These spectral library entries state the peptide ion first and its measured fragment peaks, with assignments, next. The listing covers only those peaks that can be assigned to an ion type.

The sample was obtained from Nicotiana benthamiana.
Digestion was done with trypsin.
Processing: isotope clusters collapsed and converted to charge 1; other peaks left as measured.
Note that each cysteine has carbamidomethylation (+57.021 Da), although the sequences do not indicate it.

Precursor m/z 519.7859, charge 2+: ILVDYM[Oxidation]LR
136.076 30 immonium Y
175.119 18 y1
199.180 82 a2
227.175 43 b2
598.301 20 y4
649.329 22 y5-CH4SO
713.327 49 y5
748.398 63 y6-CH4SO
812.396 100 y6
861.481 16 y7-CH4SO
925.480 29 y7
Probability: 99%

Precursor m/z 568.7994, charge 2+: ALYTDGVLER
136.076 100 immonium Y
157.133 72 a2
175.119 24 y1
185.128 34 b2
237.123 14 YT-CO internal
265.118 10 YT internal
417.246 9 y3
573.335 44 y5
688.362 57 y6
789.409 91 y7
934.460 25 y8-H2O
952.472 92 y8
Probability: 99%

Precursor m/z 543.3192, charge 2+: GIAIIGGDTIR
143.118 37 a2
157.133 17 IA-CO internal
171.113 44 b2
175.119 13 y1
185.128 12 IA internal
242.150 60 b3
288.203 5 y2
327.239 13 a4
355.234 23 b4
389.251 8 y3
561.300 10 y5
618.320 91 y6
731.404 100 y7
844.488 21 y8
915.525 27 y9
Probability: 99%